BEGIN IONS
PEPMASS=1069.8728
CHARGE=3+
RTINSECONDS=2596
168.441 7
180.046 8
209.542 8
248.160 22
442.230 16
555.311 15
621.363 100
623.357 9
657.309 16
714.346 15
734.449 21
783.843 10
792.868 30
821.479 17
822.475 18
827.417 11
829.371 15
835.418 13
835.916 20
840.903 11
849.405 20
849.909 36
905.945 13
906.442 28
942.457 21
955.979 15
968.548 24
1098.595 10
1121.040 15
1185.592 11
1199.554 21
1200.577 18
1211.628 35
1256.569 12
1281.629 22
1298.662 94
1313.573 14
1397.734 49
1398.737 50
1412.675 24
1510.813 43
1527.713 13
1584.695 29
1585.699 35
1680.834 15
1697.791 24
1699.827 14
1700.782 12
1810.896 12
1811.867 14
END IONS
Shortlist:
#1 AREELDDLQEGGVDGILVSNEFSLPYLTK | 99%
Modified residues: none; Formula: C141H223N35O50; Theoretical neutral mass: 3206.5983 Da; Mass error: -0.5 ppm; Cleavages seen: 18 of 28; Precursor neutral mass: 3206.597 Da; Order not fixed by the main ion series: A1-D6, Q9-E10, N20-E21, P25-L27, T28-K29
Labelled peaks:
ion	m/z
y2	248.160
y5	621.363
b12++	657.309
b6	714.346
y6	734.449
b15-H2O++	783.843
b15++	792.868
y7	821.479
y7 iso1	822.475
b7	829.371
b16-NH3++	840.903
b16++	849.405
b16++ iso1	849.909
b17++	905.945
b17++ iso1	906.442
b8	942.457
y8	968.548
b10	1199.554
y10	1211.628
b11	1256.569
y11-NH3	1281.629
y11	1298.662
b12	1313.573
y12	1397.734
y12 iso1	1398.737
b13	1412.675
y13	1510.813
b14	1527.713
b15	1584.695
b15 iso1	1585.699
b16	1697.791
b17	1810.896

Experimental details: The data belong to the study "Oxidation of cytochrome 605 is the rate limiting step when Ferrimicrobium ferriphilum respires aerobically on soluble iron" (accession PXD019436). Origin (species): Ferrimicrobium acidiphilum DSM 19497. The study asks which respiratory proteins let the acidophilic actinobacterium Ferrimicrobium acidiphilum oxidise extracellular ferrous iron, combining in situ absorbance kinetics on intact cells with genomic and proteomic analysis. For the proteome, a single cell pellet was digested and fractionated offline into 12 fractions, each analysed by LC-MS/MS. Sample details: strain: DSM 19497; material: cells. The sample was digested using trypsin. MS/MS on Orbitrap Fusion, fragmentation by HCD.